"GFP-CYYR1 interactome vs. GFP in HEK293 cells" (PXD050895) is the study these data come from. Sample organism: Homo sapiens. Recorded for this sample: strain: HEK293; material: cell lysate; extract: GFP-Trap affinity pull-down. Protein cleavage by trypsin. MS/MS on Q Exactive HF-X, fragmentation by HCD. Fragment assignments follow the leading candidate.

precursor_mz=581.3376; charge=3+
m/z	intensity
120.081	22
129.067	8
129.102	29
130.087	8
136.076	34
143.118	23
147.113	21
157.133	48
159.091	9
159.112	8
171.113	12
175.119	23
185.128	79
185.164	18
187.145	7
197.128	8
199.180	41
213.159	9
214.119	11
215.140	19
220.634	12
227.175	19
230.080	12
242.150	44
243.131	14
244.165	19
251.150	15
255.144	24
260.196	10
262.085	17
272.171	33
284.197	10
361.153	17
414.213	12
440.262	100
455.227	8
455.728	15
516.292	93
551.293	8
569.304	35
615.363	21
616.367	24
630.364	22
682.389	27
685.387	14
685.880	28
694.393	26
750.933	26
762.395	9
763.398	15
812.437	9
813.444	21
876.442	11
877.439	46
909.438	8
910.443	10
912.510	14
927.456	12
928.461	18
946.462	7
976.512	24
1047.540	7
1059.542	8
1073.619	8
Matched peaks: b3 242.150, y1-H2O 129.102, y12-NH3++ 685.880, y13++ 750.933, y12++ 694.393, y11++ 630.364, y1 147.113, y12-H2O++ 685.387, y2 260.196, b2 129.067, y1-NH3 130.087, y9 1073.619, y3++ 187.145
Peptide call: AGLLQSVEAEKDKILK
Estimated probability: 99%
Modifications: none
Formula: C77H136N20O25
Monoisotopic mass: 1740.9985 Da
Mass error: -4.3 ppm
Backbone bonds with an ion: 8 of 15
Protein match: Calcium-binding and coiled-coil domain-containing protein 1 (CALCOCO1, Q9P1Z2)
Measured neutral mass: 1740.991 Da
Order taken from the database: A1-G2, S6-V7, E8-K13
Probably mixed in: IHYLDTTTLIEPAPR/3 at m/z 580.65, with y1 175.119, b2 251.150, y2 272.171, b3 414.213, y4 440.262, y5 569.304, y6 682.389